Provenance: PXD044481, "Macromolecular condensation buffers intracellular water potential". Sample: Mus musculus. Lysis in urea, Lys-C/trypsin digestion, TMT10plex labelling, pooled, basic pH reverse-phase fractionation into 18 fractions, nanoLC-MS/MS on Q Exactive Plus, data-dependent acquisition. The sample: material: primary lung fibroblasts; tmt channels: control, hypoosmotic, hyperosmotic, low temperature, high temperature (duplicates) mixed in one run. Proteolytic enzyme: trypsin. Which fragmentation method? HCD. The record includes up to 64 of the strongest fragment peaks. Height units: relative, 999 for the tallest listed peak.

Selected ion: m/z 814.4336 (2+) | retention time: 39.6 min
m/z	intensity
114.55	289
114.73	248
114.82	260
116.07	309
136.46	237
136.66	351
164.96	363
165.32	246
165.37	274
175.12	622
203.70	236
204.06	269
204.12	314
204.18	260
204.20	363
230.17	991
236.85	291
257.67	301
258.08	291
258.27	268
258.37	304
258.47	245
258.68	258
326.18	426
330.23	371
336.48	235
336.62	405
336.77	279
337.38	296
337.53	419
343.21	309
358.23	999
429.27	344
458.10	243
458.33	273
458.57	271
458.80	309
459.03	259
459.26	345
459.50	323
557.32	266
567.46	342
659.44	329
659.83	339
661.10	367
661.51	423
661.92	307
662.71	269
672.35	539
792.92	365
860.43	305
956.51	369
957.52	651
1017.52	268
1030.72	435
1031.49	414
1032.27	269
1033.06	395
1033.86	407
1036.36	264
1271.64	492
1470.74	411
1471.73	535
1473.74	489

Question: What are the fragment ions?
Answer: 175.12 = y1 +R | 343.21 = y3 +PA | 956.51 = y10 | 358.23 = b1 +[TMT6plex]-Q | 429.27 = b2 +A | 557.32 = b3 +Q | 672.35 = b4 +D | 860.43 = b6 +TS | 326.18 = y3-17 | 330.23 = a1 | 230.17 = cleaved tag

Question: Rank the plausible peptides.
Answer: [TMT6plex]-QAQDTSVGPATPAR 0.99

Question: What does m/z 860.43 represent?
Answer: At m/z 860.43 the ion is b6, which denotes the first 6 residues (QAQDTS), charge 1+.